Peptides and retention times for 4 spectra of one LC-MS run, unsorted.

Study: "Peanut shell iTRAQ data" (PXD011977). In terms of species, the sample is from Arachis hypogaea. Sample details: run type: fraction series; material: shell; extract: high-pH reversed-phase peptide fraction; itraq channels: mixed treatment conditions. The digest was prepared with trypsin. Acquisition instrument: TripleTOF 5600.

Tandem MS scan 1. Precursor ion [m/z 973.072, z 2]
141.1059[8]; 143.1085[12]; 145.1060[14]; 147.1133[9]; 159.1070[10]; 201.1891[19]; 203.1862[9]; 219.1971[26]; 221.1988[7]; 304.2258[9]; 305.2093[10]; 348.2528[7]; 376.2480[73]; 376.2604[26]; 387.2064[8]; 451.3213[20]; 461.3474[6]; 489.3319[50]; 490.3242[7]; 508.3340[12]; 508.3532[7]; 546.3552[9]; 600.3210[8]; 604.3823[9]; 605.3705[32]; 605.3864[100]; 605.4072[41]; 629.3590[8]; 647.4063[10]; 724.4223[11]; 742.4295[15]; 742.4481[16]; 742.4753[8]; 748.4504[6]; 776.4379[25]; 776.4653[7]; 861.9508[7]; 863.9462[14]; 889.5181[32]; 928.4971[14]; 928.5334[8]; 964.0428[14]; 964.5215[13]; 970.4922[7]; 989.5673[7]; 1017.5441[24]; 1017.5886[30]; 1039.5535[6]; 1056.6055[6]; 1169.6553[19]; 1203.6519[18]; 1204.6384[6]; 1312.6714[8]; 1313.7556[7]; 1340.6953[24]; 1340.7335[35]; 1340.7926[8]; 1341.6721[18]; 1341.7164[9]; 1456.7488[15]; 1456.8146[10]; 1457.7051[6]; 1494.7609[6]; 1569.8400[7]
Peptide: [+304.2054]-AIGTEIQWHPGK[+304.2054]
Posterior probability: 0.99
Peak annotations:
ion	m/z
y1+	451.3213
y2+	508.3340
y3+	605.3864
y4+	742.4481
y5+	928.5334
y6+	1056.6055
y7+	1169.6553
y11+	1569.8400
b1+	376.2480
b2+	489.3319
b3+	546.3552
b4+	647.4063
b5+	776.4379
b6+	889.5181
b7+	1017.5886
b8+	1203.6519
b9+	1340.7335
y2-H2O+	490.3242
y6-NH3+	1039.5535
a1+	348.2528
a2+	461.3474
a5+	748.4504
parent-H2O++	964.0428
cleaved tag	305.2093
tR = 17.8 min

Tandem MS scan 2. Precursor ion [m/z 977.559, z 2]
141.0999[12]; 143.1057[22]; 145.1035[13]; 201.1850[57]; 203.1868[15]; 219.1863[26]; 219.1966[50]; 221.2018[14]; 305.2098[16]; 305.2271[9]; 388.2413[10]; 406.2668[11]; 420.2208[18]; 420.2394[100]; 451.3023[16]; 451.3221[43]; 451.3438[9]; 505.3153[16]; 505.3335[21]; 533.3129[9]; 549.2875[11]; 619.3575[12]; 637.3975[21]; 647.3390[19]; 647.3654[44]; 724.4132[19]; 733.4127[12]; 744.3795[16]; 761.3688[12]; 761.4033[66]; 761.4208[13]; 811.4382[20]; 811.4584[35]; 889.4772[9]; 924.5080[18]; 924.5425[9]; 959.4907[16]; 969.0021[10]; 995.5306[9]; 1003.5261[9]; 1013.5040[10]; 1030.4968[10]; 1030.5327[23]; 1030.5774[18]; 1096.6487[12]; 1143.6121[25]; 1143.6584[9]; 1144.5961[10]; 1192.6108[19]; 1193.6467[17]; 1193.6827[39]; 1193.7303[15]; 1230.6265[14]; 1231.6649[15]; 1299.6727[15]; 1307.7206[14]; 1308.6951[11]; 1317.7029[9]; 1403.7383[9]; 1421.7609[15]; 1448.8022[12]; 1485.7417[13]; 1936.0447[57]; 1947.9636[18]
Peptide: [+304.2054]-DLNNPTALSSWK[+304.2054]
Posterior probability: 0.99
Peak annotations:
ion	m/z
y1+	451.3221
y2+	637.3975
y4+	811.4584
y5+	924.5425
y8+	1193.6827
y9+	1307.7206
y10+	1421.7609
b1+	420.2394
b3+	647.3654
b4+	761.4033
b7+	1030.5327
b8+	1143.6121
b10+	1317.7029
y10-H2O+	1403.7383
b4-NH3+	744.3795
b7-NH3+	1013.5040
b10-H2O+	1299.6727
b11-H2O+	1485.7417
a2+	505.3335
a4+	733.4127
cleaved tag	305.2098
tR = 24.1 min

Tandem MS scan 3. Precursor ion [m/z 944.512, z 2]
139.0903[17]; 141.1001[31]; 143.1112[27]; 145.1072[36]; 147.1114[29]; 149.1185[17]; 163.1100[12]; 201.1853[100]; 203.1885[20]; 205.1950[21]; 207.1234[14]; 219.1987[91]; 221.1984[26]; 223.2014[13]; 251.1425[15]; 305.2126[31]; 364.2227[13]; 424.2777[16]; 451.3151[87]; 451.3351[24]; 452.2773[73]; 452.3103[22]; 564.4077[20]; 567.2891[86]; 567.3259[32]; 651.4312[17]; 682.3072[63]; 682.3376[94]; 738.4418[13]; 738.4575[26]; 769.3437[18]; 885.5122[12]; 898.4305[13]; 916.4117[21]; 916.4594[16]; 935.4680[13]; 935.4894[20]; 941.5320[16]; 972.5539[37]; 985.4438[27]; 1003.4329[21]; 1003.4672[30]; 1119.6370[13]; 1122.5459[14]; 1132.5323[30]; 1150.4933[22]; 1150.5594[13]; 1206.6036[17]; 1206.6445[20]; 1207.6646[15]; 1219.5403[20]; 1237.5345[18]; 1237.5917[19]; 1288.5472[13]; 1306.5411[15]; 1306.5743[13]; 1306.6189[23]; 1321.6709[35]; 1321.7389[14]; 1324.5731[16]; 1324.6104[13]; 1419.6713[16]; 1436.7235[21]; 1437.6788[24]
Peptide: [+304.2054]-FDDSFSFSSIK[+304.2054]
Posterior probability: 0.99
Peak annotations:
ion	m/z
y1+	451.3151
y2+	564.4077
y3+	651.4312
y4+	738.4575
y6+	972.5539
y7+	1119.6370
y8+	1206.6445
y9+	1321.6709
y10+	1436.7235
b1+	452.2773
b3+	682.3376
b6+	1003.4672
b8+	1237.5917
b9+	1324.6104
b10+	1437.6788
b5-H2O+	898.4305
b6-H2O+	985.4438
b7-H2O+	1132.5323
b8-H2O+	1219.5403
b9-H2O+	1306.5743
b10-H2O+	1419.6713
a1+	424.2777
parent-H2O++	935.4894
cleaved tag	305.2126
tR = 34.3 min

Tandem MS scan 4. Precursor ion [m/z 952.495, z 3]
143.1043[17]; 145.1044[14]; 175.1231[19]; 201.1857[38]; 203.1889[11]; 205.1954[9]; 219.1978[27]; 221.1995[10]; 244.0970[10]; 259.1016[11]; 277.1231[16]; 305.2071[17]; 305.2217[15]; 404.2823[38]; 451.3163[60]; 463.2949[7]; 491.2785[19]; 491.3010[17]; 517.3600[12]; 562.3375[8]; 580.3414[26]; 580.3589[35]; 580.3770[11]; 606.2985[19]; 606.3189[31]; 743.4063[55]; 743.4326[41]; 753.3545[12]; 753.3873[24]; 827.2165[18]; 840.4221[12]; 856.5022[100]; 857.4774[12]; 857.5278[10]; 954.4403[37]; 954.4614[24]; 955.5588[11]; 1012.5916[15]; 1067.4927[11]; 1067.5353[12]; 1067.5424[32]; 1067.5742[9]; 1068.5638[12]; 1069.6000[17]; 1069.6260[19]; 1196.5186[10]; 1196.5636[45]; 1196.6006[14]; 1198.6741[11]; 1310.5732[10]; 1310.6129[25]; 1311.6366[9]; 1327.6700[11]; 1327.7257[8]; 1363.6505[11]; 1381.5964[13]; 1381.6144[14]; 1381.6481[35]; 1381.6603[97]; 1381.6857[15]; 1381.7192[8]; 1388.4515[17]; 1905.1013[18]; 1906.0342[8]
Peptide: [+304.2054]-WDFSNLENAFEEGGVLYEK[+304.2054]
Posterior probability: 0.99
Peak annotations:
ion	m/z
y1+	451.3163
y2+	580.3589
y3+	743.4326
y4+	856.5022
y5+	955.5588
y6+	1012.5916
y7+	1069.6260
y8+	1198.6741
y9+	1327.7257
b1+	491.3010
b2+	606.3189
b3+	753.3873
b4+	840.4221
b5+	954.4614
b6+	1067.5424
b7+	1196.6006
b8+	1310.6129
b9+	1381.6603
b9-H2O+	1363.6505
a1+	463.2949
tR = 54.7 min